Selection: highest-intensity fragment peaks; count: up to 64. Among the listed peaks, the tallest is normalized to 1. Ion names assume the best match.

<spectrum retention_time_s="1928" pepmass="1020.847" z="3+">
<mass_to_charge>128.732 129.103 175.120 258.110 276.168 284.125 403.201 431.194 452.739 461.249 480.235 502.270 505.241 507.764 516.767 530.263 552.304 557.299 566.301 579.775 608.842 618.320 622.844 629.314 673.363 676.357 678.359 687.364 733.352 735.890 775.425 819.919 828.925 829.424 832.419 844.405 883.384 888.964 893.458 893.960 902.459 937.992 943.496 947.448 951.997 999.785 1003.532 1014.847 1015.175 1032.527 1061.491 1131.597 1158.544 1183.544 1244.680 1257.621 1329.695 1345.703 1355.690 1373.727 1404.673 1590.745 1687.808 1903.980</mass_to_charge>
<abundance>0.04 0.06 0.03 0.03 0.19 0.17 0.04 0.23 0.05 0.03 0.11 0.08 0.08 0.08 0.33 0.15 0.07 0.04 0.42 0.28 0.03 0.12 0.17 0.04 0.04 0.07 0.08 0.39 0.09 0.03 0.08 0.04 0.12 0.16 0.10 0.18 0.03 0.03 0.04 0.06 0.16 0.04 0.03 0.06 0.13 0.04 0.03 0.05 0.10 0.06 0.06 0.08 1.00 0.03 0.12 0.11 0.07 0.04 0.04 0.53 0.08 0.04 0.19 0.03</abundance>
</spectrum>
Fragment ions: y1 at 175.12; y2 at 276.17; y5 at 505.24; y6 at 618.32; y7 at 733.35; y8 at 832.42; y9 at 947.45; y10 at 1061.49; y11 at 1158.54; y11²⁺ at 579.78; y12 at 1257.62; y12²⁺ at 629.31; y13 at 1404.67; y15 at 1590.75; y16 at 1687.81; y16²⁺ at 844.41; b4 at 480.24; b6 at 676.36; b7 at 775.43; b8²⁺ at 452.74; b9 at 1032.53; b9²⁺ at 516.77; b10 at 1131.60; b10²⁺ at 566.30; b11 at 1244.68; b11²⁺ at 622.84; b12 at 1373.73; b12²⁺ at 687.36; b13²⁺ at 735.89; b15²⁺ at 828.93; b16²⁺ at 902.46; b17²⁺ at 952.00; y4-NH3 at 431.19; b9-H2O²⁺ at 507.76; b10-H2O²⁺ at 557.30; b12-H2O²⁺ at 678.36; b15-H2O²⁺ at 819.92; b16-H2O²⁺ at 893.46; parent-H2O³⁺ at 1014.85; parent-NH3³⁺ at 1015.18; internal EQ at 258.11; internal EPG at 284.13; internal PGEFV at 530.26; b15²⁺+i at 829.42; b16-H2O²⁺+i at 893.96
Sequence: EGRHPVVEQVLEPGEFVPNDVDLGGDTR
Match confidence: almost certain
Monoisotopic mass: 3059.4948 Da
Share of listed intensity explained: 89%
Backbone bonds with an ion: 20 of 27
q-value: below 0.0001
Order not fixed by the main ion series: E1-H4, P5-V6, G14-E15, G24-D26

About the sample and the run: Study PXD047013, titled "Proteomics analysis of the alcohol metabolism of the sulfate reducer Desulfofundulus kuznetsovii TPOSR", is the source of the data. The origin of the sample is Desulfofundulus sp. TPOSR. Conditions of this sample: strain: TPOSR (DSM 110707); genome: GCF_011393055.1; material: cells; treatment: lactate (20 mM) as electron donor; time: mid-exponential phase. Peptides were generated by digestion with trypsin. Instrument: Orbitrap Exploris 480 (fragmentation by HCD).